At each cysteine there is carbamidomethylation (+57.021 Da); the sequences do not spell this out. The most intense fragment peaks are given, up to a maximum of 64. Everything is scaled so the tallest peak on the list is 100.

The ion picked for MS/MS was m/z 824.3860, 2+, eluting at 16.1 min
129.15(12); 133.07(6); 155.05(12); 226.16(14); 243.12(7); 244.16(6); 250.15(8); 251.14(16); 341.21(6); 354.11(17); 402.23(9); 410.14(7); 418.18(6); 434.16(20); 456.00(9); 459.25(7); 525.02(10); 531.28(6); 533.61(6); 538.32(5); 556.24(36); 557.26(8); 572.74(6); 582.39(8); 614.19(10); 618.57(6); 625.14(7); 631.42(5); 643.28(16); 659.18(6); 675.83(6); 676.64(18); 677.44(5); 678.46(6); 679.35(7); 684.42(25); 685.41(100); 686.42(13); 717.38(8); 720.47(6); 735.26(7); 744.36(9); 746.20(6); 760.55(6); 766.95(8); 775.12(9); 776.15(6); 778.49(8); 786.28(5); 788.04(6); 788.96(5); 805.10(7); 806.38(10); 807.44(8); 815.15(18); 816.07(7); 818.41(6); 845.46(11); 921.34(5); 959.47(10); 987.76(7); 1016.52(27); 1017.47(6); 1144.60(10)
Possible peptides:
  DYPGAQGNTTSPGPSAK: 99%
Chemical formula: C69H106N20O27; Calculated mass: 1646.7536 Da; Intensity explained: 45%; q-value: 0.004
Fragment annotation: 129.15 is y1-H2O | 251.14 is a2 | 402.23 is y4 | 459.25 is y5 | 538.32 is y6-H2O | 556.24 is y6 | 557.26 is y6 13C | 572.74 is y12 2+ | 614.19 is b6-H2O | 643.28 is y7 | 685.41 is y15 2+ | 744.36 is y8 | 766.95 is y16 2+ | 786.28 is b8-NH3 | 845.46 is y9 | 959.47 is y10 | 1016.52 is y11 | 1017.47 is y11 13C | 1144.60 is y12

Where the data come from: The sample was prepared from Sus scrofa domesticus. The sample: strain: Duroc; material: seminal plasma extracellular vesicles; method: nano-LC C18, Orbitrap Fusion Lumos, positive mode, data-dependent acquisition. Proteolysis was carried out with trypsin. The data were collected using HCD fragmentation. Low-resolution MS/MS; allow 0.5 m/z on fragment masses.